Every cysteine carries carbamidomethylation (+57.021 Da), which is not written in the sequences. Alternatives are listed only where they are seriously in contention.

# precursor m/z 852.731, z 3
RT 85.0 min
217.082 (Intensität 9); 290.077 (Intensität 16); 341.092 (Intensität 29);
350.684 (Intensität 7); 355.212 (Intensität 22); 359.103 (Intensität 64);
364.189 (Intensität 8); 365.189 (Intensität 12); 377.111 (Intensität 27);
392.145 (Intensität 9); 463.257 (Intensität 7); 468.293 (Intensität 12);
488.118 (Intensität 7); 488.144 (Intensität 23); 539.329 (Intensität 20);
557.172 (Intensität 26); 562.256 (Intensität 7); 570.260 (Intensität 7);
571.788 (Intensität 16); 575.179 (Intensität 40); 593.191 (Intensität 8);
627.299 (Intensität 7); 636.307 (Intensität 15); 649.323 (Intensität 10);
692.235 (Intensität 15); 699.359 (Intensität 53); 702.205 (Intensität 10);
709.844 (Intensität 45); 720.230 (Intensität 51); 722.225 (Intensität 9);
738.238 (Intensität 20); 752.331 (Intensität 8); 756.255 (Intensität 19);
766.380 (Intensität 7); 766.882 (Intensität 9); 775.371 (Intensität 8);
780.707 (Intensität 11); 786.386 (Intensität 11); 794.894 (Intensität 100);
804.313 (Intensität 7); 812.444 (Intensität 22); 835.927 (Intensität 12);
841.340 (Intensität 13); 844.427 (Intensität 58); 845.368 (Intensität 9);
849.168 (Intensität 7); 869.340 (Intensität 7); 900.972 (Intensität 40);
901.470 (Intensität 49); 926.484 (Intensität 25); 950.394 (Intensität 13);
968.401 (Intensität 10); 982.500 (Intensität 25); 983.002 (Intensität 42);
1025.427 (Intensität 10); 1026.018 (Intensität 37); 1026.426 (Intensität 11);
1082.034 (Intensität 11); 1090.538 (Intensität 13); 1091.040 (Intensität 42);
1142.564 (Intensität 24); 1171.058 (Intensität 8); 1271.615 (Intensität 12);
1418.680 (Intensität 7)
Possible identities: {"ESCESYLVGLFEDTNLCAIHAK": "99%"}
Modifications: only the fixed ones; Calculated mass: 2555.1672 Da; Backbone bonds with an ion: 17 of 21; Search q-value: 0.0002; Order not shown by the fragments: E1-S2, D13-T14, H20-K22
Peaks accounted for:
217.082 (Intensität 9) [b2]; 290.077 (Intensität 16) [unknown]; 341.092 (Intensität 29) [unknown];
350.684 (Intensität 7) [unknown]; 355.212 (Intensität 22) [y3]; 359.103 (Intensität 64) [b3-H2O];
364.189 (Intensität 8) [internal SYL]; 365.189 (Intensität 12) [unknown]; 377.111 (Intensität 27) [b3];
392.145 (Intensität 9) [internal FED]; 463.257 (Intensität 7) [internal SYLV]; 468.293 (Intensität 12) [y4];
488.118 (Intensität 7) [unknown]; 488.144 (Intensität 23) [b4-H2O]; 539.329 (Intensität 20) [y5];
557.172 (Intensität 26) [unknown]; 562.256 (Intensität 7) [unknown]; 570.260 (Intensität 7) [unknown];
571.788 (Intensität 16) [y10++]; 575.179 (Intensität 40) [b5-H2O]; 593.191 (Intensität 8) [b5];
627.299 (Intensität 7) [y11-H2O++]; 636.307 (Intensität 15) [y11++]; 649.323 (Intensität 10) [unknown];
692.235 (Intensität 15) [unknown]; 699.359 (Intensität 53) [y6]; 702.205 (Intensität 10) [unknown];
709.844 (Intensität 45) [y12++]; 720.230 (Intensität 51) [unknown]; 722.225 (Intensität 9) [unknown];
738.238 (Intensität 20) [b6-H2O]; 752.331 (Intensität 8) [unknown]; 756.255 (Intensität 19) [b6];
766.380 (Intensität 7) [y13++]; 766.882 (Intensität 9) [y13++ isotope]; 775.371 (Intensität 8) [unknown];
780.707 (Intensität 11) [y20+++]; 786.386 (Intensität 11) [y14-NH3++]; 794.894 (Intensität 100) [y14++];
804.313 (Intensität 7) [unknown]; 812.444 (Intensität 22) [y7]; 835.927 (Intensität 12) [y15-NH3++];
841.340 (Intensität 13) [a7]; 844.427 (Intensität 58) [y15++]; 845.368 (Intensität 9) [unknown];
849.168 (Intensität 7) [unknown]; 869.340 (Intensität 7) [b7]; 900.972 (Intensität 40) [y16++];
901.470 (Intensität 49) [y16++ isotope]; 926.484 (Intensität 25) [y8]; 950.394 (Intensität 13) [b8-H2O];
968.401 (Intensität 10) [b8]; 982.500 (Intensität 25) [y17++]; 983.002 (Intensität 42) [y17++ isotope];
1025.427 (Intensität 10) [b9]; 1026.018 (Intensität 37) [y18++]; 1026.426 (Intensität 11) [b9 isotope];
1082.034 (Intensität 11) [y19-NH3++]; 1090.538 (Intensität 13) [y19++]; 1091.040 (Intensität 42) [unknown];
1142.564 (Intensität 24) [y10]; 1171.058 (Intensität 8) [unknown]; 1271.615 (Intensität 12) [y11];
1418.680 (Intensität 7) [y12]

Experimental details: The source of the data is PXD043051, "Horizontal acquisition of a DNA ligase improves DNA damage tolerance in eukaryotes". Species sampled: Adineta vaga. The peptides result from digestion with trypsin. Instrument = timsTOF Pro.